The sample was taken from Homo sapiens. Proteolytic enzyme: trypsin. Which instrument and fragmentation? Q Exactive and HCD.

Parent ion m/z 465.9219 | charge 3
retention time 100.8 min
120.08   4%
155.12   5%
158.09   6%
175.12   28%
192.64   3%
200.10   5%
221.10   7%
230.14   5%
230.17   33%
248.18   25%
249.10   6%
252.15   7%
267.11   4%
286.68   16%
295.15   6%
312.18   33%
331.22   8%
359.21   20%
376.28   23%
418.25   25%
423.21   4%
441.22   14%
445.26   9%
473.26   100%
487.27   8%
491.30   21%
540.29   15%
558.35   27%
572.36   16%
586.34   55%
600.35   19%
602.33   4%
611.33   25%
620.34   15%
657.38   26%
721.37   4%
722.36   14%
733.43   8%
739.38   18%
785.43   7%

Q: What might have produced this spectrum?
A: {"[TMT6plex]-ENLAQAVEHR": 0.99}

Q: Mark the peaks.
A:
158.09,y1-NH3
175.12,y1
200.10,internal AQ
230.17,whole tag
249.10,internal EH-H2O
267.11,internal EH
295.15,y2-NH3
312.18,y2
331.22,a1
359.21,b1
423.21,y3-H2O
441.22,y3
445.26,a2
473.26,b2
540.29,y4
558.35,a3
586.34,b3
611.33,y5
657.38,b4
721.37,y6-H2O
722.36,y6-NH3
739.38,y6
785.43,b5

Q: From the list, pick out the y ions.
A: y1, y2, y3, y4, y5 and y6.

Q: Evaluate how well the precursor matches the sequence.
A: Theoretical m/z 465.9229; mass error -2.2 ppm.

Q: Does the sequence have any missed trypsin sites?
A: No site was missed.

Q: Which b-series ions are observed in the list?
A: b1, b2, b3, b4 and b5.